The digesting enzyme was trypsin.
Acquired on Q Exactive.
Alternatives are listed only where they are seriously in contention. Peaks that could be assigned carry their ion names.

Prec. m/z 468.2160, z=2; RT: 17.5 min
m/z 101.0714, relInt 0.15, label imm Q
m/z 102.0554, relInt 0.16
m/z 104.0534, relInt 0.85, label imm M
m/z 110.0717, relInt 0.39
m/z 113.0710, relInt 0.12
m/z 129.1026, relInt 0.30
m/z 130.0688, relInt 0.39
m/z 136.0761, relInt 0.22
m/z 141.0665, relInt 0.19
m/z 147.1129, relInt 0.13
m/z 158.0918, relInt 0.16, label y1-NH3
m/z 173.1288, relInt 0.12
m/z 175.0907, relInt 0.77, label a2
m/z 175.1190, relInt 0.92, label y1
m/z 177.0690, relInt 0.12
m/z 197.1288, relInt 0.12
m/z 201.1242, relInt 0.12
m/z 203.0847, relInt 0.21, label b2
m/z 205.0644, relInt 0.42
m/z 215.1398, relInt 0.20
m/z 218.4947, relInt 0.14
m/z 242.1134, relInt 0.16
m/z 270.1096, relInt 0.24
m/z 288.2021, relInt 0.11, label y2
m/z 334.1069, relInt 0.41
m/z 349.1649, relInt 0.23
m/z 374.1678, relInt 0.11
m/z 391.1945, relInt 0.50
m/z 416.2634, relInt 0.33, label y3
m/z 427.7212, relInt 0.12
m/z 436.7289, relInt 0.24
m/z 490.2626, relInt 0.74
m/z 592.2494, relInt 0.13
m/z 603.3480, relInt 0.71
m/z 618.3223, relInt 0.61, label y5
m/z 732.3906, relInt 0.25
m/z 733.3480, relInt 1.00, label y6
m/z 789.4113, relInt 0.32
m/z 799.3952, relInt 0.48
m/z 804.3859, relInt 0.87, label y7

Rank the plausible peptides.
MADSDQLR [almost certain, 99%]

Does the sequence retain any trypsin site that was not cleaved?
None were missed.

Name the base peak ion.
The peak at m/z 733.3480 is y6: the last 6 residues (DSDQLR), charge 1+.

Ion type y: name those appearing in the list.
y1, y2, y3, y5, y6 and y7.

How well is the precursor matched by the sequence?
Calculated m/z 468.2162 implies an error of -0.4 ppm.